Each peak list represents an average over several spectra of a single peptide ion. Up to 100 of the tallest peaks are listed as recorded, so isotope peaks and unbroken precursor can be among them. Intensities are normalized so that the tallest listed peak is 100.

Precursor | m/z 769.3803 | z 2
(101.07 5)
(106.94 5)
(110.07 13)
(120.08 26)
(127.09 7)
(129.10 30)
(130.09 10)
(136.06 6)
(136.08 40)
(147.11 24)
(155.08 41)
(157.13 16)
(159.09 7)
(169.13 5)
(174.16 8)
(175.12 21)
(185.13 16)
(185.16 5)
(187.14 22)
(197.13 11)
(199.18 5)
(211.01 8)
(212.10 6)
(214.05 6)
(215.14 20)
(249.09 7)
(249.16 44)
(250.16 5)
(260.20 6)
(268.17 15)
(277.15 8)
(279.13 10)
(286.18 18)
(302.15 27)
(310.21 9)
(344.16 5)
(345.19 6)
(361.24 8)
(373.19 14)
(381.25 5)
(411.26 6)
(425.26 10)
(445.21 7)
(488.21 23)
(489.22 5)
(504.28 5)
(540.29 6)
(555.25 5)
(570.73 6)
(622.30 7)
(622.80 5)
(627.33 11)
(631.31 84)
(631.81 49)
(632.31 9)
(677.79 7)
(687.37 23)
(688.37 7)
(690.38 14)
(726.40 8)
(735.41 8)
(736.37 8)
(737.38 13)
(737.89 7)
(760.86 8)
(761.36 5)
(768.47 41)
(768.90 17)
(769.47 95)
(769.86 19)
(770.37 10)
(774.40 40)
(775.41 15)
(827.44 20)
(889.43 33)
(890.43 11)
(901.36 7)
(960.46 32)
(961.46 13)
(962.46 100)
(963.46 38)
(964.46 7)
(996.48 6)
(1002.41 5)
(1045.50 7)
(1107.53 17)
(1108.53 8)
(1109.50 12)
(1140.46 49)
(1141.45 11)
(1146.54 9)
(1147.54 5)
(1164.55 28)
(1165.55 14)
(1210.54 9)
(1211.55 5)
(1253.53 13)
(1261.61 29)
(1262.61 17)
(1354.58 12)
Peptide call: YIPGFADSPNDTIK
Certainty: 0.99
Monoisotopic mass: 1536.7460 Da
Bond coverage: 10 of 13
Residues whose order the peaks leave open: Y1-I2, P9-D11
Ions assigned:
ion	m/z
y1	147.11
y2	260.20
y3	361.24
y6	687.37
y7	774.40
y8	889.43
y9	960.46
y10	1107.53
y11	1164.55
y12	1261.61
y12^2	631.31
b2	277.15
y1-H2O	129.10
y1-NH3	130.09
y11-H2O	1146.54
y12-H2O^2	622.30
a2	249.16
internal-IPG	268.17
internal-PGF	302.15
internal-PGFA	373.19
internal-PGFAD	488.21
immonium F	120.08
immonium Y	136.08
a2 13C	250.16
internal-PGFAD 13C	489.22
y12-H2O^2 13C	622.80
y12^2 13C	631.81
y12^2 13C2	632.31
y6 13C	688.37
y7 13C	775.41
y8 13C	890.43
y9 13C	961.46
y10 13C	1108.53
y11-H2O 13C	1147.54
y11 13C	1165.55
y12 13C	1262.61

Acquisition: The sample was taken from Escherichia coli. The experiment used HCD for fragmentation.